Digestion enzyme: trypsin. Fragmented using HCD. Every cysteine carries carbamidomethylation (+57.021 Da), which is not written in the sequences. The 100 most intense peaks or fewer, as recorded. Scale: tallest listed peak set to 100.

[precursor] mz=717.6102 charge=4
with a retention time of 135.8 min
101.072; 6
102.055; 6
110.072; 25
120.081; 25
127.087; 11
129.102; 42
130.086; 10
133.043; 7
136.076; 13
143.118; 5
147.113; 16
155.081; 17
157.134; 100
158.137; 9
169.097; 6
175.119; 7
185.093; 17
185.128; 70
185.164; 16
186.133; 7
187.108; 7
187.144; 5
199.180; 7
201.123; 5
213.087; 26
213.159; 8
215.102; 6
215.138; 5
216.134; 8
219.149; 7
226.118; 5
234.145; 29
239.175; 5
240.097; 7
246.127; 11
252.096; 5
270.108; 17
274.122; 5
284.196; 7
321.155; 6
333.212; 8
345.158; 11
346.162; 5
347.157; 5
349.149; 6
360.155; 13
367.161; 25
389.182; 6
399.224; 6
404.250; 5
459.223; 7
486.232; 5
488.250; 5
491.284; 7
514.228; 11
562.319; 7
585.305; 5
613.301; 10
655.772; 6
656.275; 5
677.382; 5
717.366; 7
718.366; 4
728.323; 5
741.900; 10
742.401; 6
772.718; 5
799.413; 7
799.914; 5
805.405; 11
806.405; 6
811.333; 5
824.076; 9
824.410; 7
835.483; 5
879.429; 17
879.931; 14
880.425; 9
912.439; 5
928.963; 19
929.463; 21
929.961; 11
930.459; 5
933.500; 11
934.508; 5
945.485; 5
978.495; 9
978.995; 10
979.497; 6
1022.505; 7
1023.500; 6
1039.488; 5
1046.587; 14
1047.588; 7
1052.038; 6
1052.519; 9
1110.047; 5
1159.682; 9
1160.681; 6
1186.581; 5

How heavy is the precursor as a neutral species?
2866.412 Da. Working: subtract the proton mass 1.00728 from the m/z, then multiply by 4.

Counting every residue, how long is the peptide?
Residues: 27.

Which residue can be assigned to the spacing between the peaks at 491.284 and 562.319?
The gap amounts to 71.035; the matching residue is alanine (A) at residue mass 71.037.

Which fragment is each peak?
147.113,y1 +K
234.145,y2 +S
333.212,y3 +V
404.250,y4 +A
491.284,y5 +S
562.319,y6 +A
805.405,y8 +NE
933.500,y9 +K
1046.587,y10 +L
677.382,y13++ +GHI
741.900,y14++ +E
799.413,y15++ +D
879.429,y16++ +C
928.963,y17++ +V
978.495,y18++ +V
1052.038,y19++ +F
1186.581,y22++ +GPD
185.128,b2 +AL
284.196,b3 +V
399.224,b4 +D
912.439,b9
129.102,y1-H2O
130.086,y1-NH3
216.134,y2-H2O
157.134,a2
127.087,int(PG-CO)
155.081,int(PG)
169.097,int(VS-H2O)
185.093,int(DP-CO)
185.164,int(LV-CO)
187.108,int(VS)
213.087,int(DP)
213.159,int(LV)
215.102,int(VD)
270.108,int(DPG)
360.155,int(PDF)
367.161,int(DPGP)
459.223,int(PDFV)
514.228,int(PGPDF)
613.301,int(PGPDFV)
102.055,immonium E
110.072,immonium H
120.081,immonium F
133.043,immonium C(cam)
158.137,a2 iso1
186.133,b2 iso1
742.401,y14++ iso1
799.914,y15++ iso1
806.405,y8 iso1
879.931,y16++ iso1
880.425,y16++ iso2
929.463,y17++ iso1
929.961,y17++ iso2
930.459,y17++ iso3
934.508,y9 iso1
978.995,y18++ iso1
979.497,y18++ iso2
1047.588,y10 iso1

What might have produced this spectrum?
ALVDPGPDFVVCDEGHILKNEASAVSK, 0.99

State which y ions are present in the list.
y1, y2, y3, y4, y5, y6, y8, y9, y10, y13, y14, y15, y16, y17, y18, y19 and y22.

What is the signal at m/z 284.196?
It is b3 at m/z 284.196: the first 3 residues (ALV), charge 1+.